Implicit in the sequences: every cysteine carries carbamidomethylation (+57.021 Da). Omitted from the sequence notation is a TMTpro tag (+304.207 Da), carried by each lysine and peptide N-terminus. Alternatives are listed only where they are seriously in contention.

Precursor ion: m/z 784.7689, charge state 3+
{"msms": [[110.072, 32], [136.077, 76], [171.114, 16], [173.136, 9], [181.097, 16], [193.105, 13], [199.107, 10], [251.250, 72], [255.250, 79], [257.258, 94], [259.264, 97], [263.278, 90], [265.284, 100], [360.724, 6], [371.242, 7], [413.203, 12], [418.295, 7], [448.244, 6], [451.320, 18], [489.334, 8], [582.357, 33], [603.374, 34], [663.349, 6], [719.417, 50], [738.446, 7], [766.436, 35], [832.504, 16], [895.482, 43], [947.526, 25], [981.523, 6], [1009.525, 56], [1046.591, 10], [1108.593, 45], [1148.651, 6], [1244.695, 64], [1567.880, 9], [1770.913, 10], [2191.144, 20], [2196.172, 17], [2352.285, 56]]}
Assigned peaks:
136.08 → imm(Y)
1244.70 → y8
2352.29 → precursor
1009.53 → b7
719.42 → y3
1108.59 → b8
895.48 → b6
766.44 → b5
603.37 → b4
582.36 → y2
110.07 → imm(H)
947.53 → y5
451.32 → y1
181.10 → PT-H2O internal
832.50 → y4
171.11 → PT-CO internal
413.20 → PTVD internal
1046.59 → y6
199.11 → PT internal
1770.91 → b14
489.33 → b2
418.30 → b1
738.45 → a5
981.52 → a7
Candidates:
* LAGGYENVPTVDIHMK	confident, 99%
Modifications: only the fixed ones; Theoretical neutral mass: 2351.2804 Da; Precursor error: +1.9 ppm; Precursor neutral mass: 2351.285 Da

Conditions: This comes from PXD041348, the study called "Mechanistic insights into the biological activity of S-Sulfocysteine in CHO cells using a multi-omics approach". organism=Cricetulus griseus. Conditions of this sample: run type: fraction series; strain: CHO-K1 GS; material: cells; extract: tryptic peptides, high pH reversed-phase fraction; fraction: fraction 3. The protein sample was treated with trypsin for digestion. Source instrument: timsTOF Pro.